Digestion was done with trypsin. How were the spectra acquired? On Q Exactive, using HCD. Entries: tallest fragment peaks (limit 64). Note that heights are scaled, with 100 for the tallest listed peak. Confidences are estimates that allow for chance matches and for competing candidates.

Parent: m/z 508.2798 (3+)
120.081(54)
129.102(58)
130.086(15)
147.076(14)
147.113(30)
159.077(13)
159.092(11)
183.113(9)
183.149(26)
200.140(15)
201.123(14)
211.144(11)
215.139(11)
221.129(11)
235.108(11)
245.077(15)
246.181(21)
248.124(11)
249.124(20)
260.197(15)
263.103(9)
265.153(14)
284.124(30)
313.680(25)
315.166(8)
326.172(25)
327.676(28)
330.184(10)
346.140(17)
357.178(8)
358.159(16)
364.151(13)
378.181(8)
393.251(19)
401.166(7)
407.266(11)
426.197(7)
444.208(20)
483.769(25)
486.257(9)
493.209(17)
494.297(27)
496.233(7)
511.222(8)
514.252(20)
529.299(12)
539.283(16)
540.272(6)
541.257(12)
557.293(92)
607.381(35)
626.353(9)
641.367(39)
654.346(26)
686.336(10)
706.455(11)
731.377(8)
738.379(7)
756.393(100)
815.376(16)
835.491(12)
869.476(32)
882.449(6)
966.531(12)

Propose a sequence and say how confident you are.
GKEELPLDFTFVK (99%)

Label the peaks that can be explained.
Imm-F: 120.081
y1-18: 129.102
y1-17: 130.086
y1: 147.113
int(LP-28): 183.149
int(LP): 211.144
int(FT-28): 221.129
int(DF-28): 235.108
y2: 246.181
int(FT): 249.124
int(DF): 263.103
b3: 315.166
int(PLD): 326.172
b6^2: 327.676
int(DFT-18): 346.140
int(DFT): 364.151
y3: 393.251
b4-18: 426.197
b4: 444.208
y8^2: 483.769
y4: 494.297
int(DFTF): 511.222
a5: 529.299
b5-18: 539.283
b5-17: 540.272
b5: 557.293
a6: 626.353
y5: 641.367
b6: 654.346
y6-18: 738.379
y6: 756.393
y7: 869.476
b8: 882.449
y8: 966.531

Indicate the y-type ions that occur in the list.
y1, y2, y3, y4, y5, y6, y7 and y8.

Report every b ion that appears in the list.
b3, b4, b5, b6 and b8.

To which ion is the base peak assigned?
That's y6 at m/z 756.393, in other words the last 6 residues (DFTFVK), charge 1+.

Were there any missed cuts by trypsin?
1 missed: after K2.